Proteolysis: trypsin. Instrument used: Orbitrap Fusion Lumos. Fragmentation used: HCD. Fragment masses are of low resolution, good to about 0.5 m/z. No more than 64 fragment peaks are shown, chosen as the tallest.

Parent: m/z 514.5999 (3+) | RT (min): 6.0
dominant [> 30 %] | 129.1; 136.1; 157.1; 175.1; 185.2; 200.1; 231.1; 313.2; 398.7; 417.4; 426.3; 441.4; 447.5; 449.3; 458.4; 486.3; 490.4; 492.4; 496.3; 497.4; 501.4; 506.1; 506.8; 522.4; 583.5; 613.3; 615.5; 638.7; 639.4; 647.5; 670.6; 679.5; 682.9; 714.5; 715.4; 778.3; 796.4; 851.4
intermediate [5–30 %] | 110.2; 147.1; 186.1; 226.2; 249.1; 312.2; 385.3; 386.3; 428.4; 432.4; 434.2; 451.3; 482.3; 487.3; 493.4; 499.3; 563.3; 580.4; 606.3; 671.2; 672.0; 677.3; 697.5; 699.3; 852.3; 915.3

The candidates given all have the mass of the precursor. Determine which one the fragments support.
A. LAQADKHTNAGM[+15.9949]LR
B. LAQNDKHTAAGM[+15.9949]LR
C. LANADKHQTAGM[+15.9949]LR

Best fit: A

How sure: 0.99
Identified fragments: y1 175.1, y4 492.4, y5 563.3, y6 677.3, y7 778.3, y8 915.3, y8^2+ 458.4, y9^2+ 522.4, y11^2+ 615.5, y12^2+ 679.5, b2 185.2, b3 313.2, b5 499.3, b9^2+ 490.4, y11-18^2+ 606.3, a2 or y1-18 157.1, imm(H) 110.2